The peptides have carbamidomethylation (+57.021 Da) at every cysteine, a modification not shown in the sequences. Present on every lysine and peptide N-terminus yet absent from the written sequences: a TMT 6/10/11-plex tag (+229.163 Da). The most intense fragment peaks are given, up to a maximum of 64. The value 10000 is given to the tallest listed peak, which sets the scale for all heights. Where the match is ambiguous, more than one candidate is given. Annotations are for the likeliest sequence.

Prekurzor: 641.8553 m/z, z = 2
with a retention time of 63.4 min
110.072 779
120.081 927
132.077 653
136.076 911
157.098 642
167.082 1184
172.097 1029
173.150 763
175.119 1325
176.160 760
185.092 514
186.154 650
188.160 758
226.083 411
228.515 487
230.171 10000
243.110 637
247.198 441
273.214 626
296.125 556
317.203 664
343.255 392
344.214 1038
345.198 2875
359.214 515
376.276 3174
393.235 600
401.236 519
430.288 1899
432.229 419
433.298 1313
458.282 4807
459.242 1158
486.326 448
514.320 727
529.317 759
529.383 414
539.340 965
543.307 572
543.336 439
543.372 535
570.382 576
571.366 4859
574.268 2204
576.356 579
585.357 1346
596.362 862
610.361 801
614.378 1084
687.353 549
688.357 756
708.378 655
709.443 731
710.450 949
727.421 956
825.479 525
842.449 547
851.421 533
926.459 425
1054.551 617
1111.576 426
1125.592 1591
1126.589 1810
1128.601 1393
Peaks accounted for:
| m/z | ion |
|---|---|
| 230.17 | tag ion |
| 376.28 | y1 |
| 574.27 | b3 |
| 433.30 | y2 |
| 459.24 | b2 |
| 344.21 | b1 |
| 136.08 | Y immonium |
| 596.36 | y3 |
| 709.44 | y4 |
| 687.35 | b4 |
Putative peptide: NDDLYGK
Estimated probability: 99%
Modified residues: only the fixed ones; Formula: C51[13C]8H93N11[15N]2O18; Precursor mass error: -0.8 ppm; Explained intensity: 30%; Cleavages seen: 6 of 6; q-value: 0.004; Observed mass: 1281.696 Da

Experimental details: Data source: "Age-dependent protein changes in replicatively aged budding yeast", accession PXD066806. The sample was prepared from Saccharomyces cerevisiae. Protein digestion was performed with trypsin. The measurements were made on Q Exactive.